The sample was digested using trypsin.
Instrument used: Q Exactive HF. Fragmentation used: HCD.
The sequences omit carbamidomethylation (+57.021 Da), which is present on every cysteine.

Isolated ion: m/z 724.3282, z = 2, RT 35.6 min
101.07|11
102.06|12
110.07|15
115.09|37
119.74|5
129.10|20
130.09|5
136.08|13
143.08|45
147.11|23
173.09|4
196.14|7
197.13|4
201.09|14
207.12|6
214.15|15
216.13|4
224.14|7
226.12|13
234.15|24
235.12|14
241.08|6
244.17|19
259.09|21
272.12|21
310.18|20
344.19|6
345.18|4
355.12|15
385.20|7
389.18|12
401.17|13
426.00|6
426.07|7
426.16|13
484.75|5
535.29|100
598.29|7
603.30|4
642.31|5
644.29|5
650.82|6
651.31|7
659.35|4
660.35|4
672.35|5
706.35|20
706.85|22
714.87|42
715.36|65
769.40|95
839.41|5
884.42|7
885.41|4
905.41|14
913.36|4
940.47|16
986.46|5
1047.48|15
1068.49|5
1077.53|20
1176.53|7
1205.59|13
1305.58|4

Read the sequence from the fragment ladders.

The uncharged mass of the precursor at m/z 724.3282 (2+) is 1446.642 Da.

Reading from the C-terminal end, the y series starts at water plus a proton (19.018):
y1 147.11: +128.09 = K
y2 310.18: +163.07 = Y
y4 535.29: +225.11 = a gap, perhaps P + Q
y5 672.35: +137.06 = H
y6 769.40: +97.05 = P
y7 884.42: +115.02 = D
y8 1047.48: +163.06 = Y
y9 1176.53: +129.05 = E
y10 1305.58: +129.05 = E
Step from the final y ion to the whole peptide (MH+): 142.07 = possibly A + A

For the b series, read from the N-terminus and start from a proton (1.007):
b2 143.08: +142.07 = possibly A + A
b3 272.12: +129.04 = E
b4 401.17: +129.05 = E

Reading, N- to C-terminus: [142.07 Da]EEYDPH[225.11 Da]YK (unresolved stretches are given as masses).

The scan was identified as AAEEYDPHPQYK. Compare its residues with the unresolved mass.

- AA: calculated 142.074, observed 142.07
- PQ: calculated 225.111, observed 225.11
Calculated mass 1446.642 Da; observed 1446.642 Da.

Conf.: secure
Assignments: 147.11 = y1; 310.18 = y2; 535.29 = y4; 672.35 = y5; 769.40 = y6; 385.20 = y6++; 884.42 = y7; 1047.48 = y8; 1176.53 = y9; 1305.58 = y10; 143.08 = b2; 272.12 = b3; 401.17 = b4; 129.10 = y1-H2O; 130.09 = y1-NH3; 644.29 = y10-H2O++; 115.09 = a2; 173.09 = AE-CO internal; 201.09 = AE internal; 207.12 = PH-CO internal; 226.12 = PQ internal; 235.12 = PH internal; 241.08 = EE-H2O internal; 259.09 = EE internal; 389.18 = PQY internal; 101.07 = Imm-Q; 102.06 = Imm-E; 110.07 = Imm-H; 136.08 = Imm-Y